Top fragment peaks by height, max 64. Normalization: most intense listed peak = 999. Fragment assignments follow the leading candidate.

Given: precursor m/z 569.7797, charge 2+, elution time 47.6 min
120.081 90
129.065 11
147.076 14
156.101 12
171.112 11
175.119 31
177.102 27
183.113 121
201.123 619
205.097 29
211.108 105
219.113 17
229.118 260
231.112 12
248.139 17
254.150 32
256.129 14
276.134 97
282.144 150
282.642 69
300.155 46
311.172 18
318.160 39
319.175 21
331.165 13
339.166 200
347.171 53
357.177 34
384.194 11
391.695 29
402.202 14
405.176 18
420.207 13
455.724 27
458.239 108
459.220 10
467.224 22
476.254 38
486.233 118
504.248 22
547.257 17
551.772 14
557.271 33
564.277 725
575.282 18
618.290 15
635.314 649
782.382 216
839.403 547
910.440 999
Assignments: 175.119 y1, 467.224 y3, 564.277 y4, 635.314 y5, 318.160 y5 2+, 782.382 y6, 391.695 y6 2+, 839.403 y7, 420.207 y7 2+, 910.440 y8, 455.724 y8 2+, 229.118 b2, 300.155 b3, 357.177 b4, 504.248 b5, 575.282 b6, 618.290 y5-NH3, 211.108 b2-H2O, 282.144 b3-H2O, 339.166 b4-H2O, 486.233 b5-H2O, 557.271 b6-H2O, 201.123 a2, 129.065 int AG, 171.112 int VA, 177.102 int GF-CO, 205.097 int GF, 219.113 int FA, 276.134 int AGF, 347.171 int AGFA, 120.081 Imm-F
Call: EVAGFAPYER (prob. 0.99)
Chemical formula: C52H75N13O16; Theoretical neutral mass: 1137.5455 Da; Bonds covered: 7 of 9; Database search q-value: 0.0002

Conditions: The sample comes from Schizosaccharomyces pombe. The sample: strain: h- cwf28-TAP::KanMX4; genotype: Cwf28 C-terminally TAP-tagged; material: tandem affinity purification eluate from cells; treatment: bait: Cwf28-TAP; medium: YE + 5S, 32 °C; extract: tandem affinity purification, tryptic digest. Protease for the digest: trypsin. Instrument: LTQ Orbitrap Elite; fragmentation: HCD.